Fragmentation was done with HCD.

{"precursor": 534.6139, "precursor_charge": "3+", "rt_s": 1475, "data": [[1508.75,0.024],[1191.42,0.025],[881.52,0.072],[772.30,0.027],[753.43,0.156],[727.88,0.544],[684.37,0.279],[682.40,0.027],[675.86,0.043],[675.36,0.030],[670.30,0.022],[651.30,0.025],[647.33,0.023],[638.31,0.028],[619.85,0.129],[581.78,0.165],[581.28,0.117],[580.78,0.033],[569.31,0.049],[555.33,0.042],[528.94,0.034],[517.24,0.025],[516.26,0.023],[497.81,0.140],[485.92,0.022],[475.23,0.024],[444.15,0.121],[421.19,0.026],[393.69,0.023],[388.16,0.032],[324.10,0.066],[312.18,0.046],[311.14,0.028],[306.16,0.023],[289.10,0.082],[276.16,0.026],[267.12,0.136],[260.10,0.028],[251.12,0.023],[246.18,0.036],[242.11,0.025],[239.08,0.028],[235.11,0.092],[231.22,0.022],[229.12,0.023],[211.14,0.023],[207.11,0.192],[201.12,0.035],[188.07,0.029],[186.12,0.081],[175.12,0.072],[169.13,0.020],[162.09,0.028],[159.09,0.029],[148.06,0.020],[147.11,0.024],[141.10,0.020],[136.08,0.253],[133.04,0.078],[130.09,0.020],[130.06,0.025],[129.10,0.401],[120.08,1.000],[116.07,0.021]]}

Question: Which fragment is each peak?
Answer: 120.08 = immonium F | 727.88 = y12++ | 684.37 = y11++ | 207.11 = a2 | 753.43 = y6 | 497.81 = y8++ | 619.85 = y10++ | 235.11 = b2 | 881.52 = y7 | 175.12 = y1 | 569.31 = y4 | 312.18 = y2 | 675.86 = y11-H2O++ isotope | 555.33 = y9++ | 201.12 = int DL-CO | 528.94 = prec-NH3+++ | 675.36 = y11-H2O++ | 682.40 = y5 | 276.16 = y4-H2O++ | 229.12 = int DL

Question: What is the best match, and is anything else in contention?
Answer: FSEEDLKAIKEHR (confidence 99%)

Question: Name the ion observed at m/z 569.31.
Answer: The ion at m/z 569.31 is y4, corresponding to the last 4 residues (KEHR), charge 1+.